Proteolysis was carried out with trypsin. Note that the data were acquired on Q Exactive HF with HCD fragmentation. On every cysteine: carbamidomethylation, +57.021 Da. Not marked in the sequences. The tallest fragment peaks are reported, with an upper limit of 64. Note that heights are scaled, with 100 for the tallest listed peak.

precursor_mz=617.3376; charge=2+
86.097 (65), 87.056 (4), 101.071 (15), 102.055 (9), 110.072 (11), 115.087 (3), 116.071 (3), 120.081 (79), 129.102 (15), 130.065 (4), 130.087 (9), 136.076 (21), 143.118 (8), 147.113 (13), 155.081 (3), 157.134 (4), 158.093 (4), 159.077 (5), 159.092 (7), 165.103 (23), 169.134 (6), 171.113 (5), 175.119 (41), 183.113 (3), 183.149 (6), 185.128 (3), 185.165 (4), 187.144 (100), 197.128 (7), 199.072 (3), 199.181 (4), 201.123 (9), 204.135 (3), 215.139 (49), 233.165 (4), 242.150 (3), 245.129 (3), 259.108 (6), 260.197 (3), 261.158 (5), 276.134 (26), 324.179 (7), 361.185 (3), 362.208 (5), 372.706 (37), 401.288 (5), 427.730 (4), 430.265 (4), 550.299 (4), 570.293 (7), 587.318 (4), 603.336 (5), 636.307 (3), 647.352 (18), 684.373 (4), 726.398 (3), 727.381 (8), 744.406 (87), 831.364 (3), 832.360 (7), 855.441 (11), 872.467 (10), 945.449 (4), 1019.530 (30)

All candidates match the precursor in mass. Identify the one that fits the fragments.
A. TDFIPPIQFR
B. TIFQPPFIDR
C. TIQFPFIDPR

Selected: B, TIFQPPFIDR. Count the b and y ions that match: 1 for A, 12 for B and 8 for C.

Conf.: near certain, 99%
Peak assignments: 175.119 y1 +R | 550.299 y4 +FID | 647.352 y5 +P | 324.179 y5(2+) | 744.406 y6 +P | 372.706 y6(2+) | 872.467 y7 +Q | 1019.530 y8 +F | 215.139 b2 +TI | 362.208 b3 +F | 587.318 b5 +QP | 684.373 b6 +P | 158.093 y1-17 | 726.398 y6-18 | 727.381 y6-17 | 855.441 y7-17 | 427.730 y7-18(2+) | 197.128 b2-18 | 570.293 b5-17 | 187.144 a2 | 233.165 internal IF-28 | 245.129 internal PF | 261.158 internal IF | 276.134 internal FQ | 86.097 immonium L/I | 101.071 immonium Q | 120.081 immonium F